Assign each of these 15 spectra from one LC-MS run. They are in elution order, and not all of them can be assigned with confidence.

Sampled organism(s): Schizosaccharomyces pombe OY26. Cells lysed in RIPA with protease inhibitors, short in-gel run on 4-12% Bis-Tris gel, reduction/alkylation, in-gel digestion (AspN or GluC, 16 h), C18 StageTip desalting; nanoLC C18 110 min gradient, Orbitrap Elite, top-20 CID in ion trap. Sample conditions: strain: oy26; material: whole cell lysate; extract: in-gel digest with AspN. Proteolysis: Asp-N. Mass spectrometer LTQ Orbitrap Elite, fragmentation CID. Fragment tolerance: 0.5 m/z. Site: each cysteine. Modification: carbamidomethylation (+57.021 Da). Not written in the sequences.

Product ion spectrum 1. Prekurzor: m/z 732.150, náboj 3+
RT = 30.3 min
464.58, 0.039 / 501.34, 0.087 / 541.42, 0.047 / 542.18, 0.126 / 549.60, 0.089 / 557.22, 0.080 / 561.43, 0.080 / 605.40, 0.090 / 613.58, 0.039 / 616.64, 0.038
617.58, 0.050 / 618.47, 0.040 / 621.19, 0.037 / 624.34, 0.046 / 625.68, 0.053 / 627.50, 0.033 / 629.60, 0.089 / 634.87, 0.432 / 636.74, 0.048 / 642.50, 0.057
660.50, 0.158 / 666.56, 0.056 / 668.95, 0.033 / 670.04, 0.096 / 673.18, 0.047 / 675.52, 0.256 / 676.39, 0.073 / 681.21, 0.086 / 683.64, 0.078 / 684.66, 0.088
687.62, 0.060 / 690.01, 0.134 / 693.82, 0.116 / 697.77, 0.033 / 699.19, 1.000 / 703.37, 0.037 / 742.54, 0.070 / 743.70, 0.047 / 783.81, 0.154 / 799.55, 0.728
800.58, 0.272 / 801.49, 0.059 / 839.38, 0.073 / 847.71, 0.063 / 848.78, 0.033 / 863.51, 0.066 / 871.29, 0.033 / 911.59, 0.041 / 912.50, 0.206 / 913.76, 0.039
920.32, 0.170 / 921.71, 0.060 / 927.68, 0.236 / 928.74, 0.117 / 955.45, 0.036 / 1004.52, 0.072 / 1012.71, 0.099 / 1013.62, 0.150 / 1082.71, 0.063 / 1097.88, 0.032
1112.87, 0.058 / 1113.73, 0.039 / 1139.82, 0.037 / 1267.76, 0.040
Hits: {"AVGKNKRLSKGKKGIKKRVV": "99%"}
Modified residues: none | Calculated mass: 2193.4274 Da | Intensity explained: 48% | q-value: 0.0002
Identified fragments:
y4	501.34
b10++	542.18
y10++	557.22
y11++	621.19
y5	629.60
b12++	634.87
b18+++	660.50
y18+++	675.52
y6	742.54
b15++	783.81
y7	799.55
y7 isotope	800.58
b16++	847.71
y16++	920.32
y8	927.68
y8 isotope	928.74
y18++	1012.71
b10	1082.71
y10	1112.87
y10 isotope	1113.73
b11	1139.82
b12	1267.76

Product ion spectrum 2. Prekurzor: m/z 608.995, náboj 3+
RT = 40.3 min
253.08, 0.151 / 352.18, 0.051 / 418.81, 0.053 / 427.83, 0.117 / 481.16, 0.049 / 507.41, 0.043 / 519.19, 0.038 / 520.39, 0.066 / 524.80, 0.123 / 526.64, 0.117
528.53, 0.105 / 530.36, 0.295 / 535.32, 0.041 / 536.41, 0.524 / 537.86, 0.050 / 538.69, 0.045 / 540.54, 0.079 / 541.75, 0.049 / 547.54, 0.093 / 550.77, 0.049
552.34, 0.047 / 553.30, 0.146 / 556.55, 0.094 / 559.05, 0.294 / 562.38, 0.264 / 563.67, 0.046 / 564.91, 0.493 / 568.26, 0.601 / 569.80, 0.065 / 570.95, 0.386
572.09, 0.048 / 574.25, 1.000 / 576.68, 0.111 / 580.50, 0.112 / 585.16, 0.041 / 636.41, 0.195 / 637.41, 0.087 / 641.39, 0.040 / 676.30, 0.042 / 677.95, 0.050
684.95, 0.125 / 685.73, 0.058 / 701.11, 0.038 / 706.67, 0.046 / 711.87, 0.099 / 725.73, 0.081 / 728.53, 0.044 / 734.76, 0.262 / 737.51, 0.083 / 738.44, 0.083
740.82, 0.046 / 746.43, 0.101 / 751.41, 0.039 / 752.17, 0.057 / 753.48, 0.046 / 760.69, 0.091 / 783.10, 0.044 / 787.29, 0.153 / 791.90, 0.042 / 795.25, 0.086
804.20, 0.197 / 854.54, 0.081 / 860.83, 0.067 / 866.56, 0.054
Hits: {"DHVFRQAPKPKNTSIS": "99%"}
Modified residues: none | Calculated mass: 1823.9642 Da | Intensity explained: 36% | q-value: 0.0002 | From protein: Putative leucine--tRNA ligase, cytoplasmic (lrs1, Q10490)
Identified fragments:
b2	253.08
b3	352.18
b7++	427.83
b14+++	536.41
b9++	540.54
y15+++	570.95
b15+++	574.25
y13++	737.51
y7	746.43
b13++	760.69
y14++	787.29
b14++	804.20
b7	854.54

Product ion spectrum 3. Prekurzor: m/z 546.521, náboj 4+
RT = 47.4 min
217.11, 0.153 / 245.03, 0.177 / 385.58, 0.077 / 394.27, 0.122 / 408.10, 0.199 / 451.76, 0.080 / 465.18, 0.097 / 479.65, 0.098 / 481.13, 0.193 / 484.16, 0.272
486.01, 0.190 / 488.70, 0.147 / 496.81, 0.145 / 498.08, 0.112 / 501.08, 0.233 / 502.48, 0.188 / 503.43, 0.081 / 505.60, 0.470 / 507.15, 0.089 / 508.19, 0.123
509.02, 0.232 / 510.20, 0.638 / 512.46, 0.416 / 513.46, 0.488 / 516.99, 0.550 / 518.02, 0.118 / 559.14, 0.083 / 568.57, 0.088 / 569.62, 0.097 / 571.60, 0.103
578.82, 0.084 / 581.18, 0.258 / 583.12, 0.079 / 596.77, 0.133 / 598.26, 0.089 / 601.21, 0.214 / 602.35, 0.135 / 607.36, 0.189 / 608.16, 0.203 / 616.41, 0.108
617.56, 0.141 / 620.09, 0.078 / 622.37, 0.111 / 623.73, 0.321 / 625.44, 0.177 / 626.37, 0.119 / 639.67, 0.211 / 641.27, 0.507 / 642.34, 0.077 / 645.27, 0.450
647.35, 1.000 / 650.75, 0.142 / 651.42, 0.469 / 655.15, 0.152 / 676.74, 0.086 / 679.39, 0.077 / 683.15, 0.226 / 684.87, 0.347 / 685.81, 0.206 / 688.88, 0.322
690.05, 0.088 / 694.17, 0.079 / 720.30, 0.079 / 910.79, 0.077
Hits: {"DEAKSFHSSAKFQTEKEIT": "99%"}
Modified residues: none | Calculated mass: 2182.0542 Da | Intensity explained: 26% | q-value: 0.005 | From protein: Protein transport protein sec31 (sec31, O13637)
Identified fragments:
a2	217.11
b2	245.03
b8++	451.76
y16+++	623.73
y11++	641.27
y17+++	647.35
b17+++	651.42
y12++	684.87
b18+++	688.88
y6	720.30

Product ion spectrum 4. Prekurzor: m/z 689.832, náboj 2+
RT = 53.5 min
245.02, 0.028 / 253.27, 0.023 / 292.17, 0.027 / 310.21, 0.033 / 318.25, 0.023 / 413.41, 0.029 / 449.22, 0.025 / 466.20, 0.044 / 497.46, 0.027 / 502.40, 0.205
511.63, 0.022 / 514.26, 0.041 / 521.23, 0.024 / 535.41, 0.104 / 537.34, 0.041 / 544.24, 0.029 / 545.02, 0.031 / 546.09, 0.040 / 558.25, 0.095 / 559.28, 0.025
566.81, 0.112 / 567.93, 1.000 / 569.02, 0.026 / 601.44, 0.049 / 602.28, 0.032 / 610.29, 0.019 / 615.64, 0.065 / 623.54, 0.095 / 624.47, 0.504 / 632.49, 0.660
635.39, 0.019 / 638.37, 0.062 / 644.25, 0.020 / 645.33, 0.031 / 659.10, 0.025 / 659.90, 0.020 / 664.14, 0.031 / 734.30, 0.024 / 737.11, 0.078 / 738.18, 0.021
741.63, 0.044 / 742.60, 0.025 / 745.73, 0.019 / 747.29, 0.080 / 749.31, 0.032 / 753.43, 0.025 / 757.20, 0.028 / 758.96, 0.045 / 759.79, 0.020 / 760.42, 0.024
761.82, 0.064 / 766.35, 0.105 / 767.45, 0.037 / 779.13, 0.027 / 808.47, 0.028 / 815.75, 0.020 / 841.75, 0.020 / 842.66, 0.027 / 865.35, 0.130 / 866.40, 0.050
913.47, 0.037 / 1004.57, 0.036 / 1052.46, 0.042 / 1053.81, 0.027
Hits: {"DELRVQTARCM": "99%"}
Modified residues: only the fixed ones | Calculated mass: 1377.6493 Da | Intensity explained: 59% | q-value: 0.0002 | From protein: Glutamate synthase [NADH] (glt1, Q9C102)
Identified fragments:
b2	245.02
y2-H2O	292.17
y2	310.21
y3-NH3	449.22
y3	466.20
y8-H2O++	502.40
b4	514.26
b9++	535.41
y4	537.34
y9++	567.93
y10-H2O++	623.54
y10++	632.49
y5	638.37
y6-NH3	749.31
y6	766.35
y6 isotope	767.45
y7	865.35
y7 isotope	866.40
b8	913.47
y8-NH3	1004.57
b9-NH3	1052.46

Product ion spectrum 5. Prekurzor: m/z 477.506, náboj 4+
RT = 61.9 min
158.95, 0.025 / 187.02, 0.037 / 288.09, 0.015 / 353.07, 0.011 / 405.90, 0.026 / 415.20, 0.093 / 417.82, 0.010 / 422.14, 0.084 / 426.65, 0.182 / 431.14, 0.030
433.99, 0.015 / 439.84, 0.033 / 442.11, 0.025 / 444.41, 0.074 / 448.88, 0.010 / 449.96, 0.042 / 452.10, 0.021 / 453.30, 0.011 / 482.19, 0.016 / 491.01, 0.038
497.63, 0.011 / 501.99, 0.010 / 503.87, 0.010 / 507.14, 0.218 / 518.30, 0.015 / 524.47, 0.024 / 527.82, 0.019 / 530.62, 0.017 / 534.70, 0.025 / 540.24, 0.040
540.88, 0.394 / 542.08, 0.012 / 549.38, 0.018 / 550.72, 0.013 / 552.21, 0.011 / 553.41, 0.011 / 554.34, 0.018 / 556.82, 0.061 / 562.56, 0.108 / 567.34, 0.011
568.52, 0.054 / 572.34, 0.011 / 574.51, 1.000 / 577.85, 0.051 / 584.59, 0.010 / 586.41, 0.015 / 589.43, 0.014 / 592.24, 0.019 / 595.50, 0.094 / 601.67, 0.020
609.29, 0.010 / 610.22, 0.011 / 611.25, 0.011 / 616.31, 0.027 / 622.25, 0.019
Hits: {"DATTFEYVKNRPLAPKG": "99%"}
Modified residues: none | Calculated mass: 1905.9949 Da | Intensity explained: 42% | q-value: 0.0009 | From protein: 3-isopropylmalate dehydratase (leu2, O14289)
Identified fragments:
y11+++	415.20
y8++	426.65
y9++	491.01
y10++	540.24
y15+++	574.51

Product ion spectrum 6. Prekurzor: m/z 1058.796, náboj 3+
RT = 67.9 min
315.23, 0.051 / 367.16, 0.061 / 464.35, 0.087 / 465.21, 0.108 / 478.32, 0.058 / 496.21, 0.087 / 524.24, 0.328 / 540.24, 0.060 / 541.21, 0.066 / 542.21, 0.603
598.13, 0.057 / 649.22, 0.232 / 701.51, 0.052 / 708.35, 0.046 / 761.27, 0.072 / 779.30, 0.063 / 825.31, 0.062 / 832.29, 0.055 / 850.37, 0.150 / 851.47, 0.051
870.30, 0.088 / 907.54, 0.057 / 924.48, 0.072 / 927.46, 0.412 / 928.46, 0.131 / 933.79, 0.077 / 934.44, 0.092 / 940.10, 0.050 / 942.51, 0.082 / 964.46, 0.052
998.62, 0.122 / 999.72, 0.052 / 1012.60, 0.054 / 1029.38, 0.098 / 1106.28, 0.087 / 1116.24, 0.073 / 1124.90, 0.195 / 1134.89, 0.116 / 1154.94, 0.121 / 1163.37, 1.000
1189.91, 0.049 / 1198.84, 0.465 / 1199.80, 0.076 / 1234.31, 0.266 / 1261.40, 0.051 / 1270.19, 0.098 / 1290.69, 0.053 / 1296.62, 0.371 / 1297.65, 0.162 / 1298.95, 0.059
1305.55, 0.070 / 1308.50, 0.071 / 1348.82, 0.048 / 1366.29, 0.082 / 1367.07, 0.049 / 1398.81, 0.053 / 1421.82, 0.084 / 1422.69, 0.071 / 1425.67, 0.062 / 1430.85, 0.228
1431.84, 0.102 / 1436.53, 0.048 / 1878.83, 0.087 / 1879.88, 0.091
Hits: {"DAEYSAAAAGGNTEGAQENAPSNAPEGEAEPKA": "90%"}
Modified residues: none | Calculated mass: 3173.3657 Da | Intensity explained: 64% | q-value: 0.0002 | From protein: Checkpoint signal transducer rad24 (rad24, P42656)
Identified fragments:
y3	315.23
y9++	464.35
y13++	649.22
y7	701.51
b7	708.35
b8-H2O	761.27
b8	779.30
b9-H2O	832.29
b9	850.37
b9 isotope	851.47
y17++	870.30
b10	907.54
y9	927.46
y9 isotope	928.46
y19++	933.79
b20++	940.10
b11	964.46
y10 or y20++	998.62
y22++	1106.28
b24++	1124.90
y23++	1134.89
y24++	1163.37
y25++	1198.84
y26++	1234.31
y13	1296.62
y13 isotope	1297.65
b14	1308.50
y29++	1348.82
b29++	1366.29
b30-H2O++ or y30-NH3++	1421.82
b30++	1430.85
b16	1436.53
b20	1878.83
b20 isotope	1879.88

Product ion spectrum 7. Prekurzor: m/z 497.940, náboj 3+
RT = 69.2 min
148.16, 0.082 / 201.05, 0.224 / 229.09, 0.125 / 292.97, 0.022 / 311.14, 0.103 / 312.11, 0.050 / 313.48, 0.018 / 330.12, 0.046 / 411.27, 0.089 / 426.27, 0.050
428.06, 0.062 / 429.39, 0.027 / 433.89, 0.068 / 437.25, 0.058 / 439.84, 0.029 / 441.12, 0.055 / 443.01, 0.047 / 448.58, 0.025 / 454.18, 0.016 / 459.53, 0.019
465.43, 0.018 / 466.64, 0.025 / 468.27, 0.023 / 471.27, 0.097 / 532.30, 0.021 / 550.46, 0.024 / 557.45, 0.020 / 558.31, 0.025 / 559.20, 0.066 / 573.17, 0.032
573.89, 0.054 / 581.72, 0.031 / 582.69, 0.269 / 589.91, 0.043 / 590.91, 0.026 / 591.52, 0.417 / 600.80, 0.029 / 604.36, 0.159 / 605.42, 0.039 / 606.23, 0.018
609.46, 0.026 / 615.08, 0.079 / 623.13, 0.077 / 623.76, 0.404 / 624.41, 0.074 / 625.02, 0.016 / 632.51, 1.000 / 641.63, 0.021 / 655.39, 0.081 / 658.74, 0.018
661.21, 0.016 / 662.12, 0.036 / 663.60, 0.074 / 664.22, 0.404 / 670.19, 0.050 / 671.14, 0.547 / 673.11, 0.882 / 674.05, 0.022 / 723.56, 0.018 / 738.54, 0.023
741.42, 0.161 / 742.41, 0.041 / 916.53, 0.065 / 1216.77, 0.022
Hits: {"DLTVKLAKPTNYE": "99%"}
Modified residues: none | Calculated mass: 1490.7981 Da | Intensity explained: 59% | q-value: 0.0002
Identified fragments:
y1	148.16
a2	201.05
b2	229.09
y2	311.14
b3	330.12
b4-H2O	411.27
b4	429.39
y8++	468.27
y9++	532.30
b5	557.45
y10++	581.72
b11-H2O++ or b11-NH3++	582.69
b11++	591.52
y5	623.13
y11++	632.51
b12-H2O++ or b12-NH3++	664.22
b12++	673.11
b7	741.42
b7 isotope	742.41

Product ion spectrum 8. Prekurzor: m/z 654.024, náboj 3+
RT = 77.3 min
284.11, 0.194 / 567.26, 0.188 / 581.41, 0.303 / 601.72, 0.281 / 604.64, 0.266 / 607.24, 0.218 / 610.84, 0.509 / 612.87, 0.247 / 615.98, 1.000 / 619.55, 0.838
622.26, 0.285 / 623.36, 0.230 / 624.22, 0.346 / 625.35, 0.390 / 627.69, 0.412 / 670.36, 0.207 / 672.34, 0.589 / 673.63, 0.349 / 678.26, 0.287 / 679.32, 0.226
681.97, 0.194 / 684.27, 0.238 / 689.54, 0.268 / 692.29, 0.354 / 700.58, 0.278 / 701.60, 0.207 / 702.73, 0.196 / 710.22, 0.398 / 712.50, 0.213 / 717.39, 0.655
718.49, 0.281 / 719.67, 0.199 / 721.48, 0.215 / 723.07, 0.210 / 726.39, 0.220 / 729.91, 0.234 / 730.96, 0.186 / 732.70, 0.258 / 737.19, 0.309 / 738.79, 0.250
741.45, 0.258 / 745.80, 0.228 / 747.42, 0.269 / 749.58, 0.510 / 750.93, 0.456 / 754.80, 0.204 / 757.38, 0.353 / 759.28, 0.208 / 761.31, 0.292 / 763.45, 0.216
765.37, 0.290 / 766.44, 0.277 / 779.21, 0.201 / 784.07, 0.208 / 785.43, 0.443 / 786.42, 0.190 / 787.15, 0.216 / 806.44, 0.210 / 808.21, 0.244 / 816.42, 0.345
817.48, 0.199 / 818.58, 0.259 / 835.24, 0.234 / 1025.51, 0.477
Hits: {"DRAFNLVGSSKLPRVVDS": "80%"}
Identified fragments:
y17+++	615.98
y12++	622.26
y6	672.34
b6	717.39
b6 isotope	718.49
y7	785.43
y7 isotope	786.42
b7	816.42
b7 isotope	817.48

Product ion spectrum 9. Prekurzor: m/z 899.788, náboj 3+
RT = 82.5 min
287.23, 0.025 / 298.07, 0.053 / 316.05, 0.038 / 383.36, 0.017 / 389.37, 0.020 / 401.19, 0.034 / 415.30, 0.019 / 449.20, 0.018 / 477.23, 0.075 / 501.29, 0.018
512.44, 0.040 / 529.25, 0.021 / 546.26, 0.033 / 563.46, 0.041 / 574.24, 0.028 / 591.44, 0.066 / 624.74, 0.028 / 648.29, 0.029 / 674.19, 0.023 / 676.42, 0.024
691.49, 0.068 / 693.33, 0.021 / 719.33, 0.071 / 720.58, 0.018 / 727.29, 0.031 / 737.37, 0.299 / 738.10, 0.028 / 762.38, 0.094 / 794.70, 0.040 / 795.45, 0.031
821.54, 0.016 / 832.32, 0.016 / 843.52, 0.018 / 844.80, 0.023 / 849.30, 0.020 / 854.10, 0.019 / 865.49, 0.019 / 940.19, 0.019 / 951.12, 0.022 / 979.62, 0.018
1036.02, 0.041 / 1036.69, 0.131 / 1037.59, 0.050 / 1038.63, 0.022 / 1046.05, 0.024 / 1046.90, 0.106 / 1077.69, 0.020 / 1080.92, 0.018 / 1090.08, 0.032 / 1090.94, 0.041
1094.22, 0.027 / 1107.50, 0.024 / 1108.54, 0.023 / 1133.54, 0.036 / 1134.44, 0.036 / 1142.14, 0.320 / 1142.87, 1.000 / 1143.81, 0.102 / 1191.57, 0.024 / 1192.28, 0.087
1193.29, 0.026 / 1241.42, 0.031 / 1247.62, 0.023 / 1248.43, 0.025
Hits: {"DTVVPDSTSEKGFKVAPIMKCTLSS": "90%"}
Modified residues: only the fixed ones | Calculated mass: 2696.3401 Da | Intensity explained: 28% | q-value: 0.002 | From protein: Dihydrolipoyllysine-residue acetyltransferase component of pyruvate dehydrogenase complex, mitochondrial (lat1, O59816)
Identified fragments:
b3-H2O	298.07
b3	316.05
b4	415.30
b5	512.44
b14-H2O++	737.37
y19++	1036.02
y9	1036.69
y9 isotope	1037.59
y10	1107.50
y21++	1142.14
y22++	1191.57
y23++	1241.42

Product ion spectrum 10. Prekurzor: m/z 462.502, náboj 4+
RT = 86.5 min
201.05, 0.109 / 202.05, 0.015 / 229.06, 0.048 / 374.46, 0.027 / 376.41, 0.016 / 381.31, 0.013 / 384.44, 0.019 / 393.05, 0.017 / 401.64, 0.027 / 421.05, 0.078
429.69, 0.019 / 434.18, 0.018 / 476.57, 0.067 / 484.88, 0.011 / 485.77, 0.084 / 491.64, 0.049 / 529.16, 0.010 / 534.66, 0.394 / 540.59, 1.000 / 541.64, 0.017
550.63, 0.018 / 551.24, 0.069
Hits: {"DLFRNTMEPVEKVLR": "90%"}
Modified residues: none | Calculated mass: 1845.9771 Da | Intensity explained: 63% | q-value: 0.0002 | From protein: Probable heat shock protein ssa1 (ssa1, Q10265)
Identified fragments:
a2	201.05
b2	229.06
b6++	374.46
y7++	421.05
y13+++	540.59
y9++	551.24

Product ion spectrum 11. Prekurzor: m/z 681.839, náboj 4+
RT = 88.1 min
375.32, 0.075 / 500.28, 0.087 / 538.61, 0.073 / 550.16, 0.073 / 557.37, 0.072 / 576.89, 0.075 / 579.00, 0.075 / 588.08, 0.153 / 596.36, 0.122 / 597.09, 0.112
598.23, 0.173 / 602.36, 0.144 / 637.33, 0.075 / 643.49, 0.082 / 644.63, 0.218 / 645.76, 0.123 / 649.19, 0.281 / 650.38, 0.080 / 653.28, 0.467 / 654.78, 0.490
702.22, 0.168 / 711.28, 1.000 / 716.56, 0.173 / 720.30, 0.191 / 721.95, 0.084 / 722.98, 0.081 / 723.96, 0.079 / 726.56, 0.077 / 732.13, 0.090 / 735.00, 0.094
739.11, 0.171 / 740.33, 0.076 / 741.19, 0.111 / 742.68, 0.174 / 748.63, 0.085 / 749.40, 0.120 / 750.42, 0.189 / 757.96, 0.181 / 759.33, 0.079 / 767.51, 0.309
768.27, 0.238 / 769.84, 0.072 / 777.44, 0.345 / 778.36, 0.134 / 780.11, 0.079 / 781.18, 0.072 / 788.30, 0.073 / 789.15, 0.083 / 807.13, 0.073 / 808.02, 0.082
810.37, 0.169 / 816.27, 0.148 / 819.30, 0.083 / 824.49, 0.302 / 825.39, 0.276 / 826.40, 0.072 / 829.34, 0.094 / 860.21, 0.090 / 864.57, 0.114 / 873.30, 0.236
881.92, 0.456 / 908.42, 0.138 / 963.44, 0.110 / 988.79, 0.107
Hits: {"DRLDGYGWNNLILRCEFSKPRD": "99%"}
Modified residues: only the fixed ones | Calculated mass: 2723.3238 Da | Intensity explained: 47% | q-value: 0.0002 | From protein: Eukaryotic translation initiation factor 3 subunit G (tif35, P78795)
Identified fragments:
y6++	375.32
b4	500.28
y13+++	550.16
b5	557.37
b10++	596.36
y5	602.36
b11++	653.28
y10++	654.78
y11++	711.28
b6	720.30
y18+++	742.68
y6	749.40
b7-H2O	759.33
y12++	767.51
b7	777.44
b7 isotope	778.36
y13++	824.49
y14++	881.92
b8	963.44
b16++	988.79

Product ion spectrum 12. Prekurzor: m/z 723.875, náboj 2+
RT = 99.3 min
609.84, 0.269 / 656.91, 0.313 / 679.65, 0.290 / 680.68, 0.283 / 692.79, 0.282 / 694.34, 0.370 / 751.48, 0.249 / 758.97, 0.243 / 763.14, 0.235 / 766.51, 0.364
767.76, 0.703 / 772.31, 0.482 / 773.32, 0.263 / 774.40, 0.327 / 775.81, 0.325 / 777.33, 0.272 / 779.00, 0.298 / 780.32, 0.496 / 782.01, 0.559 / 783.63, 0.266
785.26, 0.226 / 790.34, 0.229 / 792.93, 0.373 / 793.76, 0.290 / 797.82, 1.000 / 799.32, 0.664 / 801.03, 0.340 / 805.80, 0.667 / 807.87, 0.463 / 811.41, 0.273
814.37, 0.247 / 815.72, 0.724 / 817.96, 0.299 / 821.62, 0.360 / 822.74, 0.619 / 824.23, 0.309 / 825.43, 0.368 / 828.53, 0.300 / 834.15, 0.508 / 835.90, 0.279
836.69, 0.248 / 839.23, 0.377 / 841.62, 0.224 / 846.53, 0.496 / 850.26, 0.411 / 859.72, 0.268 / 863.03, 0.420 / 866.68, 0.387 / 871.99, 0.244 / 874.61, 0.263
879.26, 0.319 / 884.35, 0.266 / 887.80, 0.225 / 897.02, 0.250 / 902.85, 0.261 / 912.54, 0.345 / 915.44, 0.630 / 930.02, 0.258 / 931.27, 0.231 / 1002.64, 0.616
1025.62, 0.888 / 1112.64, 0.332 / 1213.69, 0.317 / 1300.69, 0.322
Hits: {"DITDPRTLLSTSQ": "99%"}
Modified residues: none | Calculated mass: 1445.7362 Da | Intensity explained: 16% | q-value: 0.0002 | From protein: Sideroflexin fsf1 (fsf1, O13793)
Identified fragments:
y11++	609.84
b7	799.32
b8	912.54
y9	1002.64
b9	1025.62
b10	1112.64
b11	1213.69
b12	1300.69

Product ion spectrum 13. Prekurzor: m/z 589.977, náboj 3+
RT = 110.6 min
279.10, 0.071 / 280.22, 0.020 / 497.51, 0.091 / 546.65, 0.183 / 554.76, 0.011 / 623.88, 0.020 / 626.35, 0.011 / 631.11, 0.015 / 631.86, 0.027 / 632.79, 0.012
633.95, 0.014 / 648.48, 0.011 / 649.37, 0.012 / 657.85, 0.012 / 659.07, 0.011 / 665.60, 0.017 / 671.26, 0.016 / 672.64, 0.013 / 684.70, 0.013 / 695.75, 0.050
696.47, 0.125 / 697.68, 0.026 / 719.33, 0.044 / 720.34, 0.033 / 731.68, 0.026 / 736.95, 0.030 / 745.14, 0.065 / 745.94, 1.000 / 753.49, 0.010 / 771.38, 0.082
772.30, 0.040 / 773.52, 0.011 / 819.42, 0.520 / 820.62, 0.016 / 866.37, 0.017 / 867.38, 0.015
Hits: {"DDKAELVKSFGAEVFL": "90%"}
Modified residues: none | Calculated mass: 1766.9091 Da | Intensity explained: 19% | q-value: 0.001 | From protein: Alcohol dehydrogenase (adh1, P00332)
Identified fragments:
y2	279.10
b14+++	497.51
b15+++	546.65
b13++	695.75
b7	771.38
b7 isotope	772.30

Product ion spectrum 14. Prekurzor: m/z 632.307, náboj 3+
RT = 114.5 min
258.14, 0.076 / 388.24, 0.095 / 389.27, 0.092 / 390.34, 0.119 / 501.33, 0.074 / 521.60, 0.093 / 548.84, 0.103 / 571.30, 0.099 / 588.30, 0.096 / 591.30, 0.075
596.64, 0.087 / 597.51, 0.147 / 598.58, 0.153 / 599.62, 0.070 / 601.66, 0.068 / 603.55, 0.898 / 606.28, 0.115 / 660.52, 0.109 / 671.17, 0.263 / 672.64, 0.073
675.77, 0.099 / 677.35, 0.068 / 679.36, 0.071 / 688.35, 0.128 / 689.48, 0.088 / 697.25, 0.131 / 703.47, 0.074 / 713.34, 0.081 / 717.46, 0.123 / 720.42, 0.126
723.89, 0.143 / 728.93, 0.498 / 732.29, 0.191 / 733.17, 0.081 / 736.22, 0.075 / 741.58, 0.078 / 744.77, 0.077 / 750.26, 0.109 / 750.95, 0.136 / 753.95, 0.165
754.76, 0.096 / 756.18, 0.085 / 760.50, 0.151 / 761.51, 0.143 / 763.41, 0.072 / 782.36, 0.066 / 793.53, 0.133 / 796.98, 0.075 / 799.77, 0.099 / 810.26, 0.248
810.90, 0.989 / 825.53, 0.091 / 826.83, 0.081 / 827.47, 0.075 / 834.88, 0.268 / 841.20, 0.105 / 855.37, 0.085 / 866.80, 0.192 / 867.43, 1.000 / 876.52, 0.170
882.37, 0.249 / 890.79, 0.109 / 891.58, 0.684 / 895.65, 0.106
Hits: {"DRSEFFTNVSHWIIGS": "90%"}
Modified residues: none | Calculated mass: 1893.9010 Da | Intensity explained: 5% | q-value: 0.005 | From protein: Sulfite reductase [NADPH] subunit beta (sir1, Q1K9C2)
Identified fragments:
y3-H2O	258.14
b12++	753.95
b6	782.36
y15++	890.79
b15++	895.65

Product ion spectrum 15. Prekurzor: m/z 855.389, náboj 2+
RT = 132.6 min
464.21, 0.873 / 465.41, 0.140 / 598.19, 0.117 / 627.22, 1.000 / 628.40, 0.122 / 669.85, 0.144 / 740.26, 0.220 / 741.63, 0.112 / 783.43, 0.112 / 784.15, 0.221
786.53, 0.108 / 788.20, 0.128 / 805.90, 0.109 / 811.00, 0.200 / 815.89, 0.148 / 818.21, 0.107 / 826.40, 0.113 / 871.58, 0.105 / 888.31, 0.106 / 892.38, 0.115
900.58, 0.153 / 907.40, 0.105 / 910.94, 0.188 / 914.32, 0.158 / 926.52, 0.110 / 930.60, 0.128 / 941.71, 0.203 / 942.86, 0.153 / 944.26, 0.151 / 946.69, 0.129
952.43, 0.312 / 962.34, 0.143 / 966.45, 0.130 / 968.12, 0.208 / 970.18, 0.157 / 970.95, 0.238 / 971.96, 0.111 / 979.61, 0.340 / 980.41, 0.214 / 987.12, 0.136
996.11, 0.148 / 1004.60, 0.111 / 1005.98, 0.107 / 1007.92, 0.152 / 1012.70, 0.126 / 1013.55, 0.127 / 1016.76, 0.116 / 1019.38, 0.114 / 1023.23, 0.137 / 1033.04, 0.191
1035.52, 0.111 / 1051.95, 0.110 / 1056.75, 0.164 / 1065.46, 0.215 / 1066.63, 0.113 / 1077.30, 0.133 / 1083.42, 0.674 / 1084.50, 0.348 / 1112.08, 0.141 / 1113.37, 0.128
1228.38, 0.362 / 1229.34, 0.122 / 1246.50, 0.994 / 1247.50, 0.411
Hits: {"DTFAYADSVLYPSNF": "90%"}
Modified residues: none | Calculated mass: 1708.7621 Da | Intensity explained: 45% | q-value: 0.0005 | From protein: Probable delta-1-pyrroline-5-carboxylate dehydrogenase (SPBC24C6.04, O74766)
Identified fragments:
y4	464.21
y4 isotope	465.41
b5	598.19
y5	627.22
y5 isotope	628.40
y6	740.26
b7	784.15
y8	926.52
b9-H2O	952.43
b10-H2O	1065.46
b10-H2O isotope	1066.63
b10	1083.42
b10 isotope	1084.50
b11	1246.50
b11 isotope	1247.50